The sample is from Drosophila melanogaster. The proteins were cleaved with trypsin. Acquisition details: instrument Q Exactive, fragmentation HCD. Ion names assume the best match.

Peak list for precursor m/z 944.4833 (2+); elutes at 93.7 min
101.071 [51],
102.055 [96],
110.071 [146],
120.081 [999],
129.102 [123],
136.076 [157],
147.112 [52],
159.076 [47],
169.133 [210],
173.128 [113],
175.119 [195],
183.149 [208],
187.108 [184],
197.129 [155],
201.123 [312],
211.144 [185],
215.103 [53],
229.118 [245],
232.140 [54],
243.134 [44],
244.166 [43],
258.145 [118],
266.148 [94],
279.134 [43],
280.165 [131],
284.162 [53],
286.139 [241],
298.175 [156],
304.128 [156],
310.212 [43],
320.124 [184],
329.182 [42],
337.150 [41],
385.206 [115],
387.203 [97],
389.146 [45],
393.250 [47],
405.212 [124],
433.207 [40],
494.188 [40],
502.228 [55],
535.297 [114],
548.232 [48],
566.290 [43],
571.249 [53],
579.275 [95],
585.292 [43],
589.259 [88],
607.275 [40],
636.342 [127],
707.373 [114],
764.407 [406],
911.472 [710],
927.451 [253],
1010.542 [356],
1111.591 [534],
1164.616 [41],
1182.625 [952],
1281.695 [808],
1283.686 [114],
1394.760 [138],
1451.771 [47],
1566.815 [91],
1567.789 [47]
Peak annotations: y1 +R 175.119, y2 +G 232.140, y5 +GFV 535.297, y6 +T 636.342, y7 +A 707.373, y8 +G 764.407, y9 +F 911.472, y10 +V 1010.542, y11 +T 1111.591, y12 +A 1182.625, y13 +V 1281.695, y14 +I 1394.760, y16 +N(+0.98)G 1566.815, b5 494.188, b6 +I 607.275, y12-H2O 1164.616, b3-H2O 304.128, b6-H2O 589.259, a6 579.275, TG internal 159.076, TV-CO internal 173.128, TV internal 201.123, N(+0.98)GI internal 286.139, FN(+0.98)G internal 320.124, N(+0.98)GIV internal 385.206, TVFG internal 405.212, FN(+0.98)GI internal 433.207, imm. F 120.081
What it could be:
1) SSFN(+0.98)GIVATVFGATGFVGR (0.98)
Formula: C86H130N22O26 | Bond coverage: 13 of 18 | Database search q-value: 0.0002 | Neutral mass: 1886.952 Da